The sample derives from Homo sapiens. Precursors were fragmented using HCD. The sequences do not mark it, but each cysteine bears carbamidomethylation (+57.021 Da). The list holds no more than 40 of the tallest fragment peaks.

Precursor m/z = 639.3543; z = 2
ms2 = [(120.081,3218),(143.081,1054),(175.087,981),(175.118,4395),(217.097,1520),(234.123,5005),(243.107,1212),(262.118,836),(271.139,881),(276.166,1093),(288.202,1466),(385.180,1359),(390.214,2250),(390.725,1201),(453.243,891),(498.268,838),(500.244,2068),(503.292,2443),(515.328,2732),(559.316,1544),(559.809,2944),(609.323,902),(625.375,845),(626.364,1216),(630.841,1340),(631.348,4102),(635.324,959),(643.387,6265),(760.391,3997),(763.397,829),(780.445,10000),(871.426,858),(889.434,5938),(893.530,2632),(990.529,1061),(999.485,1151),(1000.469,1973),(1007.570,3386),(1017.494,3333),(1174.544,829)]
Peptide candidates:
1. AAQNLHQNLIR, very high, 99%
Chemical formula: C54H92N20O16
Precursor mass error: -4.7 ppm
Explained intensity: 48%
From protein: Integrin-linked kinase-associated serine/threonine phosphatase 2C (ILKAP, Q9H0C8)
Assigned peaks: b2 (143.08), y1 (175.12), int QN (243.11), b3 (271.14), y2 (288.20), b4 (385.18), y6²⁺ (390.73), b5 (498.27), y4 (515.33), y9-NH3²⁺ (559.81), y5-NH3 (626.36), p-NH3²⁺ (630.84), b6 (635.32), y5 (643.39), y6 (780.45), y7 (893.53), y8 (1007.57)